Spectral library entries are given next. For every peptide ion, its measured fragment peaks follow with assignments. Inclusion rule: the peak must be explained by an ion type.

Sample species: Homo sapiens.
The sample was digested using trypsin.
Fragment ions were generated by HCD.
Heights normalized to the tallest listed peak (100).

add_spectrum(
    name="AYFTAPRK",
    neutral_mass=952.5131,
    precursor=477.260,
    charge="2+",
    msms=[(120.081, 51, "immonium F"), (129.102, 11, "y1-H2O"), (130.086, 5, "y1-NH3"), (136.075, 94, "immonium Y"), (147.112, 12, "y1"), (207.112, 98, "a2"), (221.128, 10, "internal-FT-CO"), (231.112, 5, "internal-FT-H2O"), (235.107, 33, "b2"), (249.123, 8, "internal-FT"), (283.143, 11, "internal-YF-CO"), (311.139, 3, "internal-YF"), (351.208, 4, "y6-H2O²⁺"), (360.213, 14, "y6²⁺"), (382.176, 3, "b3"), (383.239, 12, "y3-NH3"), (400.265, 23, "y3"), (426.245, 3, "internal-TAPR"), (432.740, 3, "y7-H2O²⁺"), (441.745, 4, "y7²⁺"), (454.275, 3, "y4-NH3"), (471.303, 38, "y4"), (572.350, 90, "y5"), (701.407, 10, "y6-H2O"), (702.393, 6, "y6-NH3"), (719.418, 100, "y6"), (882.482, 3, "y7")]
)
How sure: fairly confident, 90%

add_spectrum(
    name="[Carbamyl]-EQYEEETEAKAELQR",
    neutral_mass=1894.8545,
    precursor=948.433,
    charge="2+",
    msms=[(136.076, 27, "immonium Y"), (145.061, 12, "a1"), (173.056, 38, "b1"), (175.119, 26, "y1"), (241.082, 13, "internal-EE-H2O"), (259.093, 13, "internal-EE"), (264.135, 12, "internal-QY-CO"), (265.117, 7, "internal-YE-CO"), (273.120, 8, "a2"), (275.103, 9, "internal-YE-H2O"), (283.104, 10, "b2-H2O"), (284.088, 11, "b2-NH3"), (292.130, 14, "internal-QY"), (293.113, 27, "internal-YE"), (301.114, 100, "b2"), (303.178, 7, "y2"), (403.161, 13, "internal-QYE-H2O"), (404.145, 12, "internal-YEE-H2O"), (416.261, 30, "y3"), (421.171, 23, "internal-QYE"), (422.156, 12, "internal-YEE"), (436.184, 8, "a3"), (447.151, 12, "b3-NH3"), (464.176, 32, "b3"), (545.303, 26, "y4"), (550.214, 15, "internal-QYEE"), (576.196, 9, "b4-NH3"), (593.222, 15, "b4"), (616.340, 51, "y5"), (643.323, 7, "y11-H2O²⁺"), (652.327, 13, "y11²⁺"), (716.850, 7, "y12²⁺"), (744.435, 36, "y6"), (798.385, 10, "y13²⁺"), (815.472, 64, "y7"), (853.407, 8, "y14-H2O²⁺"), (853.897, 16, "y14-NH3²⁺"), (944.515, 37, "y8"), (1027.558, 7, "y9-H2O"), (1045.561, 70, "y9"), (1156.600, 14, "y10-H2O"), (1174.606, 47, "y10"), (1285.645, 13, "y11-H2O"), (1303.648, 76, "y11"), (1414.691, 7, "y12-H2O"), (1415.692, 11, "y12-H2O M+1"), (1432.690, 78, "y12"), (1595.754, 38, "y13")]
)
How sure: confident, 99%

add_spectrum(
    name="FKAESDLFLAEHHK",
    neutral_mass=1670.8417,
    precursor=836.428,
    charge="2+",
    msms=[(110.072, 24, "immonium H"), (120.081, 10, "immonium F"), (129.103, 100, "y1-H2O"), (147.113, 5, "y1"), (259.144, 4, "b2-NH3"), (266.162, 10, "y2-H2O"), (275.125, 5, "internal-HH"), (276.171, 35, "b2"), (284.172, 24, "y2"), (329.199, 5, "b3-H2O"), (347.208, 15, "b3"), (421.231, 20, "y3"), (476.251, 8, "b4"), (550.274, 11, "y4"), (563.284, 4, "b5"), (621.311, 16, "y5"), (678.311, 8, "b6"), (698.846, 13, "y12²⁺"), (734.396, 18, "y6"), (762.894, 17, "y13²⁺"), (763.394, 19, "a7"), (791.393, 6, "b7"), (827.423, 13, "parent-H2O²⁺"), (881.462, 21, "y7"), (938.465, 6, "b8"), (994.548, 15, "y8"), (1051.543, 7, "b9"), (1109.577, 11, "y9"), (1196.606, 28, "y10"), (1251.629, 5, "b11"), (1325.650, 16, "y11"), (1378.675, 6, "y12-H2O"), (1388.684, 8, "b12"), (1396.688, 44, "y12")]
)
How sure: confident, 99%